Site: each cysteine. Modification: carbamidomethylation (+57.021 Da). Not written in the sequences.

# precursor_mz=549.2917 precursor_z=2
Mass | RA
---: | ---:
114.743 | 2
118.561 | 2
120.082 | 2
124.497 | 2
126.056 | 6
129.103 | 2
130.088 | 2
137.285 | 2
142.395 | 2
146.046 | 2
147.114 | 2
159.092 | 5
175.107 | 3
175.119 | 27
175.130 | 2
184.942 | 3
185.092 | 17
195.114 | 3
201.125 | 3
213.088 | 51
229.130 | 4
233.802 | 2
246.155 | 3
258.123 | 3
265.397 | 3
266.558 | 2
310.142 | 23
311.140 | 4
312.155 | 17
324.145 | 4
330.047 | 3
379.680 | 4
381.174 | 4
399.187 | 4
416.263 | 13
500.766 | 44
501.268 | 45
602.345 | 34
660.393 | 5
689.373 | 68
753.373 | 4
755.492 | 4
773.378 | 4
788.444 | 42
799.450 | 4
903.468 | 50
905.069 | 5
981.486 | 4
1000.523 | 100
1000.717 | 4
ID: PPDVSWAVAR
Match probability: 99%
Modified residues: none
Molecular formula: C50H76N14O14
Calculated mass: 1096.5665 Da
Mass error: +2.1 ppm
Intensity explained: 85%
Taxon: Homo sapiens
Neutral mass: 1096.569 Da
Order not fixed by the main ion series: A7-V8
What each peak is: 1000.523 y_9; 689.373 y_6; 213.088 int PD; 903.468 y_8; 501.268 y_9++ isotope; 500.766 y_9++; 788.444 y_7; 602.345 y_5; 175.119 y_1; 310.142 b_3; 185.092 int PD-CO; 312.155 int PDV; 416.263 y_4; 159.092 immonium W; 399.187 int PDVS; 229.130 y_2-NH3; 258.123 int WA; 246.155 y_2; 195.114 b_2

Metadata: The analysed material came from Homo sapiens. Ions fragmented via HCD.